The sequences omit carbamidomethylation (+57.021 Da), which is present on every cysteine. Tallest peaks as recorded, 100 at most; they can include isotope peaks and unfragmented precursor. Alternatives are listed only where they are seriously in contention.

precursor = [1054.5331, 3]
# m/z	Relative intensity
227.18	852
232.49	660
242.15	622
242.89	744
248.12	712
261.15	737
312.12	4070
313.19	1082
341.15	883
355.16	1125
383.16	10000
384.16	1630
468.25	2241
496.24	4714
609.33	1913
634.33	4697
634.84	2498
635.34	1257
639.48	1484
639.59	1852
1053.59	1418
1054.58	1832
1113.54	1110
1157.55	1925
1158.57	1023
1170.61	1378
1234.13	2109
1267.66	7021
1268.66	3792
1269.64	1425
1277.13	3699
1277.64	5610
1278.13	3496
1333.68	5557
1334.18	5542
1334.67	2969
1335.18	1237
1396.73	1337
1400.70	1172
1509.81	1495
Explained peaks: 227.18 int. IL | 312.12 b(3) | 355.16 a(4) | 383.16 b(4) | 384.16 b(4) isotope | 468.25 a(5) | 496.24 b(5) | 609.33 b(6) | 634.33 y(13)++ | 634.84 y(13)++ isotope | 635.34 y(13)++ 2nd isotope | 1170.61 y(12) | 1267.66 y(13) | 1268.66 y(13) isotope | 1277.13 y(24)++ | 1277.64 y(24)++ isotope | 1333.68 y(25)++ | 1334.18 y(25)++ isotope | 1334.67 y(25)++ 2nd isotope | 1335.18 y(25)++ 3rd isotope
Peptide: (pyro)-QAEAILSNQEYTLAHLEPPDSLAAAEAGIR 90%
Theoretical neutral mass: 3160.5677 Da; Explained intensity: 73%; Bond coverage: 6 of 29; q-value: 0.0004; Taxon: Mus musculus; Neutral mass: 3160.577 Da

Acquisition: The biological material was derived from Mus musculus. Conditions of this sample: material: brain tryptic digest; dose: 100 ng peptide injected. The peptides come from proteins digested with trypsin. Instrument: Q Exactive (fragmentation by HCD).